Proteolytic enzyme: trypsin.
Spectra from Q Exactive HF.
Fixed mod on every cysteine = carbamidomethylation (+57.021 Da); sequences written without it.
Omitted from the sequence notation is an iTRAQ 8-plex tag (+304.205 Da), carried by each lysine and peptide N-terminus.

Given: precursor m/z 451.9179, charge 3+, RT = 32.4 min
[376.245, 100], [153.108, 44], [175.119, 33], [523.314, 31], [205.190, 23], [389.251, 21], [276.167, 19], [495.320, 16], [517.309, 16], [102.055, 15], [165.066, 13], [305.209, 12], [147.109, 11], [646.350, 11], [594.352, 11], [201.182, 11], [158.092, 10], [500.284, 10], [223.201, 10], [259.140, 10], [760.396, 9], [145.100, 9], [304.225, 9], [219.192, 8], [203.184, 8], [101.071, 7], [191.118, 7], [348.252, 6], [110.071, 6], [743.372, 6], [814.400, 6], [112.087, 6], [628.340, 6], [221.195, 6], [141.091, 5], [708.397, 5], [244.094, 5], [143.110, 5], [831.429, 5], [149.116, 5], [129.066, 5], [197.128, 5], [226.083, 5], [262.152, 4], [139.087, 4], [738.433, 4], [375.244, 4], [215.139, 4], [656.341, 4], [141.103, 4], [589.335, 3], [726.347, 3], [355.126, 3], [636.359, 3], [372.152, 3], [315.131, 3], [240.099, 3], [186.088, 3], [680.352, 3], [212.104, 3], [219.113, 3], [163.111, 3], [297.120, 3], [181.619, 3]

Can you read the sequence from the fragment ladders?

With a charge of 3+, the precursor at m/z 451.9179 amounts to 1352.732 Da as a neutral molecule.

The y ladder begins at 19.018 (water plus a proton) and is read from the C-terminus:
y1 175.119: +156.101 = R
y2 276.167: +101.048 = T
y3 389.251: +113.084 = L/I
y4 517.309: +128.058 = Q
y5 646.350: +129.041 = E
y6 760.396: +114.046 = N
y7 831.429: +71.033 = A
The last y ion falls 522.31 short of MH+, which corresponds to possibly A + F, after taking off the terminal +304.21 (order not shown)

b ions: N-terminus first, starting mass one proton (1.007):
b1 376.245: +375.238 = A with the terminal +304.21
b2 523.314: +147.069 = F
b3 594.352: +71.038 = A
b4 708.397: +114.045 = N

Peptide match AFANEQLTR; calc. mass 1352.736 Da. These steps cannot tell L from I.

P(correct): 99%
Assignments:
y1 175.119
y2 276.167
y3 389.251
y4 517.309
y5 646.350
y6 760.396
y7 831.429
b1 376.245
b2 523.314
b3 594.352
b4 708.397
y1-NH3 158.092
y2-NH3 259.140
y4-NH3 500.284
y5-H2O 628.340
y6-NH3 743.372
y7-NH3 814.400
a1 348.252
a2 495.320
internal-AN 186.088
internal-FA-CO 191.118
internal-LT-H2O 197.128
internal-LT 215.139
internal-FA 219.113
internal-NE-H2O 226.083
internal-NE 244.094
internal-ANE-H2O 297.120
internal-ANE 315.131
internal-NEQ 372.152
Q immonium 101.071
E immonium 102.055
R-NH3 immonium 112.087